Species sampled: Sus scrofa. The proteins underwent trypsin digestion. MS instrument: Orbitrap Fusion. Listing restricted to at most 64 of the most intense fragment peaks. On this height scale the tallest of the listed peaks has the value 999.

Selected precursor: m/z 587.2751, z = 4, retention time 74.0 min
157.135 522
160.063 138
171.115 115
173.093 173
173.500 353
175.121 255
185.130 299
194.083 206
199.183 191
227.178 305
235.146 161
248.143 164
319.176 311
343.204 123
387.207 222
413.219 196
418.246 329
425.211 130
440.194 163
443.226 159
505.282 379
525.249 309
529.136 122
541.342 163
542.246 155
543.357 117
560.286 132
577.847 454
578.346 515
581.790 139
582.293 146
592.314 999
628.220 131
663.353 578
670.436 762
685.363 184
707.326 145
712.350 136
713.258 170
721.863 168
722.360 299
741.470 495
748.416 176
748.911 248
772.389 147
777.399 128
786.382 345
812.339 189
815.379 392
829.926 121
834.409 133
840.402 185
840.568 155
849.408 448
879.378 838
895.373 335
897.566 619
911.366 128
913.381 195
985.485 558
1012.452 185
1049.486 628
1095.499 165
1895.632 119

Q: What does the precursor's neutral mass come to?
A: The expression (m/z − 1.00728) × 4 evaluates to 2345.071 Da.

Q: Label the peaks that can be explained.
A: 413.219 y3 +HEK, 560.286 y4 +F, 707.326 y5 +M[Oxidation], 879.378 y7 +GD, 440.194 y7^2, 1049.486 y9 +GI, 525.249 y9^2, 581.790 y10^2 +I, 185.130 b2 +AL, 713.258 b6, 812.339 b7 +V, 913.381 b8 +T, 1012.452 b9 +V, 815.379 y7-CH4SO, 985.485 y9-CH4SO, 895.373 b8-H2O, 1095.499 b10-H2O, 157.135 a2, 343.204 int. TAIG, 582.293 y10^2 iso1

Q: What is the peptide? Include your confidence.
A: ALC[Carboxymethyl]N[Deamidated]HDVTVTAIGIGDM[Oxidation]FHEK (highly likely)

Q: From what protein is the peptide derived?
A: VWFA domain-containing protein (A0A8D0MCD5), residues 800 to 820 (shared; other genes: 12).